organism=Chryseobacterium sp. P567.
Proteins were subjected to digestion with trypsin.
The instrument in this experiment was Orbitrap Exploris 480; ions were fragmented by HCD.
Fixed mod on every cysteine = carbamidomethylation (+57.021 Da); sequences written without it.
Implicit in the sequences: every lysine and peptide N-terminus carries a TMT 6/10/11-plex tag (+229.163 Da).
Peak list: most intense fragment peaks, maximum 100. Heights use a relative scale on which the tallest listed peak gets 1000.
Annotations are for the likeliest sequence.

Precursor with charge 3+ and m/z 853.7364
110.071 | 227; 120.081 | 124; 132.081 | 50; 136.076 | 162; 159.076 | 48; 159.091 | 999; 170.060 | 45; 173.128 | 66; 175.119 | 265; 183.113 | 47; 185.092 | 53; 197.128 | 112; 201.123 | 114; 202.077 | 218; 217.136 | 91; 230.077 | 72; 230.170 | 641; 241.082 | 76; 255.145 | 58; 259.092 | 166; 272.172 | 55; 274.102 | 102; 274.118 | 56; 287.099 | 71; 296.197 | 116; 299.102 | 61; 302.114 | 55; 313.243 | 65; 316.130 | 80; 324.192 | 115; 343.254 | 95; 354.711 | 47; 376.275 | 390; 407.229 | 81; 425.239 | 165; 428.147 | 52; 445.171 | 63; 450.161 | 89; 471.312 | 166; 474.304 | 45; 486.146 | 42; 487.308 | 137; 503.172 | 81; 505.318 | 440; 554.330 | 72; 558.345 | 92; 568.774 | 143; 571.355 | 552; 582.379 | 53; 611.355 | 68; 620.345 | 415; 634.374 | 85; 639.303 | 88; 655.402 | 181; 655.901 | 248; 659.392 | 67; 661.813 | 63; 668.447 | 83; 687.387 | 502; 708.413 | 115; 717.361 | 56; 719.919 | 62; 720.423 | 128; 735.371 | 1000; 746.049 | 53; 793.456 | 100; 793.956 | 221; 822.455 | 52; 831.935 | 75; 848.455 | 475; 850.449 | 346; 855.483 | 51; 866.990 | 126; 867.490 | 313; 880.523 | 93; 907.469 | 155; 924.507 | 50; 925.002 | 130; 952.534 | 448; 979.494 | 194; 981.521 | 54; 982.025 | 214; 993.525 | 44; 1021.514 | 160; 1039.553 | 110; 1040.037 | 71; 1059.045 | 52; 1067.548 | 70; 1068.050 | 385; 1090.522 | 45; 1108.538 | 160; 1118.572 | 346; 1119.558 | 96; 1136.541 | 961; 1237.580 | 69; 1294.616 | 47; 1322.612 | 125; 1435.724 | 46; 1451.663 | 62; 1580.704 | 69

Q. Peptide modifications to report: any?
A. Negative.

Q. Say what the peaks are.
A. y1 376.275, y2 505.318, y3 620.345, y4 735.371, y5 848.455, y6 979.494, y7 1108.538, y8 1237.580, b1 343.254, b2 471.312, b3 558.345, b4 687.387, b5 850.449, b6 907.469, b7 1021.514, b8 1136.541, b9 1322.612, b10 1451.663, b11 1580.704, y2-H2O 487.308, y4-H2O 717.361, y7-H2O 1090.522, a4 659.392, a5 822.455, a7 993.525, a9 1294.616, ND internal 230.077, EE-H2O internal 241.082, EE internal 259.092, DW-CO internal 274.118, GND internal 287.099, DW internal 302.114, WE internal 316.130, WEE internal 445.171, YGND internal 450.161, imm. Y 136.076, imm. W 159.091, cleaved tag 230.170

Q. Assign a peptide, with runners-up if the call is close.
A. IQSEYGNDWEEMIDDEK, probability 99%

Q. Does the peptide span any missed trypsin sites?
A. Missed sites: 0.